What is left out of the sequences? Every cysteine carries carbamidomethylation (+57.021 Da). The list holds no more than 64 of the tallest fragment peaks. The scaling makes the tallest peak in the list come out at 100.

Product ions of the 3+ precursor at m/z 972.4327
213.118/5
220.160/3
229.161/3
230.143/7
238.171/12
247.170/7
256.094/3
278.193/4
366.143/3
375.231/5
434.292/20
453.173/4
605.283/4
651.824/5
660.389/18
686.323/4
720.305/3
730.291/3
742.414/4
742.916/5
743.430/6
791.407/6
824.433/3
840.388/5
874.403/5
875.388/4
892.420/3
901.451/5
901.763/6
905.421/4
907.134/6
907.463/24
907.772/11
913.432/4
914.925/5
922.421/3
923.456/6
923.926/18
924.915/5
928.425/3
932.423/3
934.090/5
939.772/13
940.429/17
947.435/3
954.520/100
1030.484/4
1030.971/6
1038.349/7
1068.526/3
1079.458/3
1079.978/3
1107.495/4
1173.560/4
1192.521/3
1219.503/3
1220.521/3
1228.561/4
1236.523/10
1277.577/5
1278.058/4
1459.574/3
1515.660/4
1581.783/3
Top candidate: NK[Label:2H(4)]QDDDLNCEPLS[Phospho]PHNIT[Phospho]PEPVSK[Label:2H(4)], probability 99%
Modifications: a SILAC label on K2, phosphorylation on S13, phosphorylation on T18 and a SILAC label on K24
Chemical formula: C115H177[2H]8N33O49P2S
Monoisotopic mass: 2914.2697 Da
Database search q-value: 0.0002
Taxon: Homo sapiens
Observed mass: 2914.276 Da
Order not shown by the fragments: N1-K2, L7-N8, C9-E10, P11-S13, P14-H15, N16-T18, P19-E20, P21-V22, S23-K24
Annotation:
213.118/5 [none]
220.160/3 [y2-18]
229.161/3 [b2-18]
230.143/7 [b2-17]
238.171/12 [y2]
247.170/7 [b2]
256.094/3 [none]
278.193/4 [none]
366.143/3 [none]
375.231/5 [b3]
434.292/20 [y4]
453.173/4 [none]
605.283/4 [b5]
651.824/5 [y11(2+)]
660.389/18 [y6]
686.323/4 [none]
720.305/3 [b6]
730.291/3 [none]
742.414/4 [none]
742.916/5 [none]
743.430/6 [y7-98]
791.407/6 [y14-98(2+)]
824.433/3 [none]
840.388/5 [y14(2+)]
874.403/5 [none]
875.388/4 [b15-98(2+)]
892.420/3 [none]
901.451/5 [none]
901.763/6 [none]
905.421/4 [none]
907.134/6 [none]
907.463/24 [none]
907.772/11 [none]
913.432/4 [none]
914.925/5 [none]
922.421/3 [none]
923.456/6 [none]
923.926/18 [none]
924.915/5 [none]
928.425/3 [none]
932.423/3 [b16-98(2+)]
934.090/5 [none]
939.772/13 [prec-98(3+)]
940.429/17 [none]
947.435/3 [b8]
954.520/100 [none]
1030.484/4 [none]
1030.971/6 [none]
1038.349/7 [none]
1068.526/3 [y9]
1079.458/3 [b18-98(2+)]
1079.978/3 [none]
1107.495/4 [none]
1173.560/4 [none]
1192.521/3 [b20-98(2+)]
1219.503/3 [b10-17]
1220.521/3 [none]
1228.561/4 [none]
1236.523/10 [b10]
1277.577/5 [none]
1278.058/4 [none]
1459.574/3 [none]
1515.660/4 [b13-98]
1581.783/3 [y14-98]

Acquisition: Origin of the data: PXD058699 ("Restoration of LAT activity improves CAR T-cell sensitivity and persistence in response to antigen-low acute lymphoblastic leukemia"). Origin (species): Homo sapiens. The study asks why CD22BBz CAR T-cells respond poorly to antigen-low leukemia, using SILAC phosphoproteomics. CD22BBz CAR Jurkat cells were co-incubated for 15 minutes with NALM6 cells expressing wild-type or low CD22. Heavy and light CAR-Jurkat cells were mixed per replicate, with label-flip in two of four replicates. Recorded for this sample: strain: Jurkat (CD22BBz CAR clone) co-incubated with NALM6; material: cells; time: 15 min co-incubation; extract: phosphopeptides (TiO2 and Fe-NTA enrichment); fraction: high pH fraction 6. The digesting enzyme was trypsin. Mass spectrometer Q Exactive HF-X, fragmentation HCD.